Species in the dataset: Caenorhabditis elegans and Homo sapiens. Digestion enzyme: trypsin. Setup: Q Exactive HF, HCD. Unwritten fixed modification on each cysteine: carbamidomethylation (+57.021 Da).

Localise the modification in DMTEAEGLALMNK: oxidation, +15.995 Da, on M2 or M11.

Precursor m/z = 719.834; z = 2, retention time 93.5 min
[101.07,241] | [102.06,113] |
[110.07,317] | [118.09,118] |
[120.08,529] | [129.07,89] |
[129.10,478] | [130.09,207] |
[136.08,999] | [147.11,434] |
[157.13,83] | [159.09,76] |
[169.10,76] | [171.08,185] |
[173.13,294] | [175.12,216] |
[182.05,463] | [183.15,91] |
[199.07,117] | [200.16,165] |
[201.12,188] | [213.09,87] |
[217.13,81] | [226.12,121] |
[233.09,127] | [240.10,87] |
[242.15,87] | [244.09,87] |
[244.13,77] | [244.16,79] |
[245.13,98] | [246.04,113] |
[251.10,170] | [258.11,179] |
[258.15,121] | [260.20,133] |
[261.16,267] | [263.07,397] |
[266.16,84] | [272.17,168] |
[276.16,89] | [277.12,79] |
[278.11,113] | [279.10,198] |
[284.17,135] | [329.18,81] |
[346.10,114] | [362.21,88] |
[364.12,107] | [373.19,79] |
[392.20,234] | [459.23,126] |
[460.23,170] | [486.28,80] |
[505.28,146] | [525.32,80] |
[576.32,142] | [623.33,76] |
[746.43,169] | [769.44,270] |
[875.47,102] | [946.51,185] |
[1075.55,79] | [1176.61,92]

The ion evidence from b2 at 263.07, y3 at 392.20 and y9 at 946.51 matches a modified M2 and not a modification on M11. The site is M2, and the peptide is written DM[Oxidation]TEAEGLALMNK.

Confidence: 99%
Annotation:
129.10  y1-H2O
147.11  y1
263.07  b2
261.16  y2
392.20  y3
130.09  y1-NH3
946.51  y9
258.11  internal AEG
746.43  y7
505.28  y4
576.32  y5
199.07  b2-CH4SO
346.10  b3-H2O
102.06  Imm-E
364.12  b3
875.47  y8
1176.61  y11
240.10  internal AEG-H2O
242.15  internal GLA
1075.55  y10
244.13  y2-NH3